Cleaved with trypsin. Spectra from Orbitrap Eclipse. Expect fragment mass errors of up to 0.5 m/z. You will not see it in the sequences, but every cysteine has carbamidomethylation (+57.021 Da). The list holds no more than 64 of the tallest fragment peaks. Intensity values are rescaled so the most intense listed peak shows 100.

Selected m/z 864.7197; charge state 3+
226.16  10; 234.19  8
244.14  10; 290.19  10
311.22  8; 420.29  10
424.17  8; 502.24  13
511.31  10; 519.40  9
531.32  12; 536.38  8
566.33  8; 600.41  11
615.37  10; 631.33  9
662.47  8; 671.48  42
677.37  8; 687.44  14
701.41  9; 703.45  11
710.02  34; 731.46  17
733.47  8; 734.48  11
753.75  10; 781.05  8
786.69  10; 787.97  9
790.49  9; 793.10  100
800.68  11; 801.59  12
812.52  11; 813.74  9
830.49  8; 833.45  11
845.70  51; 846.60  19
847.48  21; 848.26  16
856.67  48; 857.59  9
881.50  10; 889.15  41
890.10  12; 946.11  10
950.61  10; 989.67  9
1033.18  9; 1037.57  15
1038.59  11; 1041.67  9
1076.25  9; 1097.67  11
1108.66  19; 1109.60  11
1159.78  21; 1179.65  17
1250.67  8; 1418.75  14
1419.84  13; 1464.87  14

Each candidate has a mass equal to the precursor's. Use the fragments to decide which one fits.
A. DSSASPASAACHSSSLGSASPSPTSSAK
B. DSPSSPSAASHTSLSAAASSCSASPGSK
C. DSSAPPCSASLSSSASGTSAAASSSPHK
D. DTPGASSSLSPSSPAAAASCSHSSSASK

Which one? D, DTPGASSSLSPSSPAAAASCSHSSSASK. Tally of matched b and y ions: 7 for A, 10 for B, 2 for C and 16 for D.

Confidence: almost certain, 99%
Ion assignments:
ion	m/z
y2	234.19
b6-H2O	511.31
y10++	519.40
y6	566.33
b15++	671.48
y7 or b8	703.45
y15++	710.02
y16++	753.75
y8	790.49
y26+++	793.10
y18++	845.70
y19++	889.15
y9	950.61
y10	1037.57
y10 13C	1038.59
y23++	1076.25
y11	1108.66
y11 13C	1109.60
y12	1179.65
y13	1250.67
y15	1418.75
y15 13C	1419.84